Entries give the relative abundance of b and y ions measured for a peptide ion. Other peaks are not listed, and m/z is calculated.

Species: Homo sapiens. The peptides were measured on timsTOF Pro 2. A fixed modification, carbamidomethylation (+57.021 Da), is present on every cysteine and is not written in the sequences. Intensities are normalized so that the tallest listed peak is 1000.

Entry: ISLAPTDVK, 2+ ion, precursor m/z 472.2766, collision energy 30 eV
361.208|236 (y3)
385.245|95 (b4)
462.256|299 (y4)
559.309|1000 (y5)
630.346|695 (y6)
743.430|217 (y7)
830.462|628 (y8)

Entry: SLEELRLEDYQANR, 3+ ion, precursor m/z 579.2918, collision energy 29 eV
330.166|182 (b3)
360.199|109 (y3)
364.701|277 (b6(2+))
421.243|50 (b7(2+))
459.209|137 (b4)
488.258|134 (y4)
582.791|234 (y9(2+))
639.333|223 (y10(2+))
651.321|199 (y5)
703.855|463 (y11(2+))
728.394|260 (b6)
766.348|92 (y6)
768.376|1000 (y12(2+))
824.918|319 (y13(2+))
895.390|193 (y7)
970.520|131 (b8)
1008.474|160 (y8)
1085.547|125 (b9)

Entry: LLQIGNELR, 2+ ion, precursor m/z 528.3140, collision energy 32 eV
227.175|265 (b2)
355.234|191 (b3)
468.318|171 (b4)
588.310|727 (y5)
829.453|1000 (y7)
942.537|148 (y8)

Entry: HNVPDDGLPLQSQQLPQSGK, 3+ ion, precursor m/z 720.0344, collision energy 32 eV
291.166|308 (y3)
351.178|315 (b3)
419.225|263 (y4)
424.698|564 (b8(2+))
443.243|517 (y8(2+))
473.225|469 (b9(2+))
516.278|706 (y5)
529.767|351 (b10(2+))
550.788|339 (y10(2+))
563.257|225 (b5)
593.796|460 (b11(2+))
629.362|268 (y6)
637.312|382 (b12(2+))
655.857|886 (y12(2+))
678.284|178 (b6)
735.306|391 (b7)
757.420|382 (y7)
765.371|332 (b14(2+))
821.913|301 (b15(2+))
848.390|1000 (b8)
885.479|268 (y8)
934.469|315 (b17(2+))
945.442|220 (b9)
972.511|133 (y9)
1058.526|192 (b10)
1100.569|296 (y10)
1186.585|272 (b11)
1213.654|306 (y11)
1310.706|168 (y12)
1401.676|114 (b13)